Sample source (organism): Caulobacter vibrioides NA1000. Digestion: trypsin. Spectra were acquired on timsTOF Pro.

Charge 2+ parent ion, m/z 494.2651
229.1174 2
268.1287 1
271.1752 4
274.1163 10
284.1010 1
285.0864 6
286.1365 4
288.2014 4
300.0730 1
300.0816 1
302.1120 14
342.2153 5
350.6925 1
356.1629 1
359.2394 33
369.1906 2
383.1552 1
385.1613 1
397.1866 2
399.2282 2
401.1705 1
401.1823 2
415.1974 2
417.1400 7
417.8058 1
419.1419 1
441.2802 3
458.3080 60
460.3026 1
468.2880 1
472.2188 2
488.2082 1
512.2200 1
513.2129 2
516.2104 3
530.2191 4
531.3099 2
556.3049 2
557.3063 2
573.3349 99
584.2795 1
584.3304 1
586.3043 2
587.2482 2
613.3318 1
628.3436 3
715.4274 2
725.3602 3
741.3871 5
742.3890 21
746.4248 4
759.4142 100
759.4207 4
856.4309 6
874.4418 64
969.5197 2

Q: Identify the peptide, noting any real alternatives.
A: LDWDVALR, firm, 99%

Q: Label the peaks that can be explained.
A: 288.2014 is y(2); 359.2394 is y(3); 458.3080 is y(4); 573.3349 is y(5); 759.4142 is y(6); 874.4418 is y(7); 229.1174 is b(2); 415.1974 is b(3); 530.2191 is b(4); 271.1752 is y(2)-NH3; 342.2153 is y(3)-NH3; 441.2802 is y(4)-NH3; 556.3049 is y(5)-NH3; 742.3890 is y(6)-NH3; 856.4309 is y(7)-H2O; 397.1866 is b(3)-H2O; 274.1163 is int DW-CO; 302.1120 is int DW; 401.1823 is int WDV; 417.1400 is int DWD; 472.2188 is int WDVA; 516.2104 is int DWDV

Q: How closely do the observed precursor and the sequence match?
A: The theoretical m/z is 494.2665, which gives an error of -2.9 ppm.